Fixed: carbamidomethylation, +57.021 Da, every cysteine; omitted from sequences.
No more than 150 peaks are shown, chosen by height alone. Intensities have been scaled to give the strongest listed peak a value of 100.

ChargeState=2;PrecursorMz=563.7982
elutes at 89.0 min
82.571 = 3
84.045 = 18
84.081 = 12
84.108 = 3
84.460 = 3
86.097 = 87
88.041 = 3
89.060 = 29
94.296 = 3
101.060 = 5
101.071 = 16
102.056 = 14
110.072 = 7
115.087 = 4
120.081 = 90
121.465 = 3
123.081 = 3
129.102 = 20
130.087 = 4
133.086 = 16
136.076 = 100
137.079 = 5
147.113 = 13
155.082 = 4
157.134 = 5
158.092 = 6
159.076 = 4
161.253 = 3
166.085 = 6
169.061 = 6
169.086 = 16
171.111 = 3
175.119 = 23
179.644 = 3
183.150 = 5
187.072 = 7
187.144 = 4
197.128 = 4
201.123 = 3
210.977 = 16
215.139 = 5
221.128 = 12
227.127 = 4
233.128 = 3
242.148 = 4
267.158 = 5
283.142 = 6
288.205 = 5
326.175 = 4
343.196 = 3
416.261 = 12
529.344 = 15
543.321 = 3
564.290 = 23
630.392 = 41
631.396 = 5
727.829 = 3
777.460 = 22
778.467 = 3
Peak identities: 175.119: y(1) | 288.205: y(2) | 416.261: y(3) | 529.344: y(4) | 630.392: y(5) | 777.460: y(6) | 187.072: b(2) | 158.092: y(1)-NH3 | 169.061: b(2)-H2O | 102.056: a(1) | 159.076: a(2) | 187.144: internal-TL-CO | 197.128: internal-TL-H2O | 215.139: internal-TL | 242.148: internal-LQ | 343.196: internal-TLQ | 84.045: E-H2O immonium | 86.097: L/I immonium | 101.071: Q immonium | 120.081: F immonium | 136.076: Y immonium | 137.079: Y immonium iso1 | 631.396: y(5) iso1 | 778.467: y(6) iso1
Possible identities:
  EGYFTLQLR (confidence 0.99)
Modified residues: none; Chemical formula: C52H79N13O15; Explained intensity: 66%; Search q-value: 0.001; Measured neutral mass: 1125.582 Da; Residues the ladder does not order: E1-G2

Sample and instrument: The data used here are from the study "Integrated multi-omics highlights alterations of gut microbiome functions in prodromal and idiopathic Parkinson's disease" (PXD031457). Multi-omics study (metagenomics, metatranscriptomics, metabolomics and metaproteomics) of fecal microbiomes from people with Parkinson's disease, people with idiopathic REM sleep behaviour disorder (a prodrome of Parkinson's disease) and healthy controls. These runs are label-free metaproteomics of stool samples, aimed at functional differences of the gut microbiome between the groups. Experimental condition: organism: human gut metagenome; material: feces. Peptides were generated by digestion with trypsin. The instrument was Q Exactive HF.